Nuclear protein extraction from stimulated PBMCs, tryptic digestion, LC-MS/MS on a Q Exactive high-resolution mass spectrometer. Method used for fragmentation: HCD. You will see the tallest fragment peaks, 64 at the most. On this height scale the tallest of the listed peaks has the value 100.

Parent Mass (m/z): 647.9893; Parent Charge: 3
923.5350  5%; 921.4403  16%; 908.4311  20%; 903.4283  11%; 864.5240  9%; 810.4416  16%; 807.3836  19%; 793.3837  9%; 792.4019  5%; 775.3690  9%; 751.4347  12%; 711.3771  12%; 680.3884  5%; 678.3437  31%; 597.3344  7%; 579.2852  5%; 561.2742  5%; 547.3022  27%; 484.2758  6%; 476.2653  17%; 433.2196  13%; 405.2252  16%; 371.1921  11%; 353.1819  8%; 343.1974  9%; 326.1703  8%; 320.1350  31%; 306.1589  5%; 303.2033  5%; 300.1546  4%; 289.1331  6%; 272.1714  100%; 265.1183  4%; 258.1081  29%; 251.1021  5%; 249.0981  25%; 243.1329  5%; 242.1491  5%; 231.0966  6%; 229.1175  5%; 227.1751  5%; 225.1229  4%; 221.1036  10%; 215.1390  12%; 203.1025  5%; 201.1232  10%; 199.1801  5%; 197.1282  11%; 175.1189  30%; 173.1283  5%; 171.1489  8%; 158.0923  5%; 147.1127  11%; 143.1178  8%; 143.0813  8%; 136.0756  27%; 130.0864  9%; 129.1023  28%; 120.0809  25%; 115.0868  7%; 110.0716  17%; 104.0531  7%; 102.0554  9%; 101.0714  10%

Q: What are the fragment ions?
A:
175.1189: y1+
306.1589: y2+
405.2252: y3+
476.2653: y4+
547.3022: y5+
807.3836: y7+
908.4311: y8+
243.1329: b2+
371.1921: b3+
579.2852: b5+
793.3837: b7+
921.4403: b8+
158.0923: y1-NH3+
289.1331: y2-NH3+
225.1229: b2-H2O+
353.1819: b3-H2O+
561.2742: b5-H2O+
775.3690: b7-H2O+
903.4283: b8-H2O+
102.0554: a1+
215.1390: a2+
343.1974: a3+
242.1491: internal AAV
101.0714: imm. Q
104.0531: imm. M
110.0716: imm. H

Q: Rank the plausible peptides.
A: ELQAHVDQITEMAAVMR (confident, 99%)

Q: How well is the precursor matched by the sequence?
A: The error is +0.6 ppm, given a calculated m/z of 647.9889.

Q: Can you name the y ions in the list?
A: y1, y2, y3, y4, y5, y7 and y8.